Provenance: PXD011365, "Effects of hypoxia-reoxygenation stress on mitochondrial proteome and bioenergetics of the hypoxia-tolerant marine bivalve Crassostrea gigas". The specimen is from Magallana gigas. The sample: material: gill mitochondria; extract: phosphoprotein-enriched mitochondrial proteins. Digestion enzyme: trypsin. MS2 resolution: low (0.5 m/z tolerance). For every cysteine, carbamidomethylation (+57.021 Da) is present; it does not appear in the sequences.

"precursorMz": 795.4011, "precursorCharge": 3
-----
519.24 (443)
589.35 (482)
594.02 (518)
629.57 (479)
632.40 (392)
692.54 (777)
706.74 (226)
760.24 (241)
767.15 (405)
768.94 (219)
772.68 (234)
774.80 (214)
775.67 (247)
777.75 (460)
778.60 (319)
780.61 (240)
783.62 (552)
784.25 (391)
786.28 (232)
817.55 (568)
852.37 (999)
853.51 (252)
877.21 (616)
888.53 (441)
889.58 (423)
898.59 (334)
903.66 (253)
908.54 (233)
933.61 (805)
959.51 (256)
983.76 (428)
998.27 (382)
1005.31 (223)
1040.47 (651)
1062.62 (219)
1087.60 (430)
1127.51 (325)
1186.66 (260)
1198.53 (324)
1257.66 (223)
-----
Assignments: 519.24 y4+ | 632.40 y5+ | 852.37 y7+ | 1040.47 y9+ | 1127.51 y10+ | 1198.53 y11+ | 784.25 y15++ | 898.59 y17++ | 589.35 b5+ | 817.55 b7+ | 888.53 b8+ | 959.51 b9+ | 1087.60 b10+ | 1186.66 b11+ | 594.02 b11++ | 1257.66 b12+ | 629.57 b12++ | 767.15 b15++ | 877.21 b17++ | 933.61 b18++ | 998.27 b19++ | 1062.62 b20++ | 692.54 b14-H2O++ | 853.51 y7+ iso1
ID: FTQLVDIAAQVASGMGYLEENK
Match confidence: firm, 99%
Alternatives: none
Modifications: none | Formula: C105H166N26O35S | Calculated monoisotopic mass: 2383.1730 Da | Error: +3.6 ppm | Cleavages seen: 13 of 21 | Neutral mass: 2383.181 Da